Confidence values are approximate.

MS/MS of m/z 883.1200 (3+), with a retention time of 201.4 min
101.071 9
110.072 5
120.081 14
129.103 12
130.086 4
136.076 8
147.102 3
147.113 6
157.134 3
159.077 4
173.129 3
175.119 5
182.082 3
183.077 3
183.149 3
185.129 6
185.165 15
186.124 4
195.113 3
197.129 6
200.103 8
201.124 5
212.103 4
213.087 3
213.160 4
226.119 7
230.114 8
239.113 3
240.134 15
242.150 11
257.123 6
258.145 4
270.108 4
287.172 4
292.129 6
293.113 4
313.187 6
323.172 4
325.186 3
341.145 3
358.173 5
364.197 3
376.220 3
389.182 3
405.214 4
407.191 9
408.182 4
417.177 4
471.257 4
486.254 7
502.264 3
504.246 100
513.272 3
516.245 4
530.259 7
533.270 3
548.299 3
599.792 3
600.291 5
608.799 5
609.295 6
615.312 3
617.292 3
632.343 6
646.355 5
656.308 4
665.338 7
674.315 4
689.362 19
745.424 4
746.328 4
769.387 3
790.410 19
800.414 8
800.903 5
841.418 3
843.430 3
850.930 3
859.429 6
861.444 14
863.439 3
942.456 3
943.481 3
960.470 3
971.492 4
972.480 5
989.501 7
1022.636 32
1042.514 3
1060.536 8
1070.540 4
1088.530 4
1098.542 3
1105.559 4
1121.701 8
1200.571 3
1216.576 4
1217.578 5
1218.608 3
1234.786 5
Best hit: ASVPDGFLSELTQQLAQATGKPPQY via the M+1 peak
Est. probability: 90%
Other possibilities: -
PTMs: none
Formula: C118H184N30O39
Bonds covered: 12 of 24
Neutral mass: 2646.338 Da (M+1 peak)
Peak labels: Imm-Q at 101.071, Imm-F at 120.081, Imm-Y at 136.076, internal-LA-CO at 157.134, b(2) at 159.077, internal-LS-CO at 173.129, y(1) at 182.082, internal-LA at 185.129, internal-GK at 186.124, internal-PP at 195.113, internal-VP at 197.129, internal-AQ at 200.103, internal-LS at 201.124, internal-TQ-H2O at 212.103, internal-PD at 213.087, internal-PQ at 226.119, internal-TQ at 230.114, b(3)-H2O at 240.134, internal-QL at 242.150, internal-QQ at 257.123, b(3) at 258.145, internal-PDG at 270.108, internal-TGK at 287.172, y(2)-H2O at 292.129, y(2)-NH3 at 293.113, internal-QLA at 313.187, internal-PPQ at 323.172, internal-TQQ at 358.173, y(3)-H2O at 389.182, internal-GFLS at 405.214, y(3) at 407.191, internal-PDGF at 417.177, internal-LTQQ at 471.257, y(9)-H2O^2+ at 486.254, y(4) at 504.246, internal-PDGFL at 530.259, y(5)-NH3 at 615.312, internal-PDGFLS at 617.292, y(5) at 632.343, b(7)-H2O at 656.308, b(7) at 674.315, y(6) at 689.362, b(8)-H2O at 769.387, y(7) at 790.410, y(8)-H2O at 843.430, y(8) at 861.444, y(9)-H2O at 971.492, y(9)-NH3 at 972.480, y(9) at 989.501, y(10) at 1060.536, b(11)-H2O at 1098.542

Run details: Taxon: Homo sapiens. The method of fragmentation was HCD.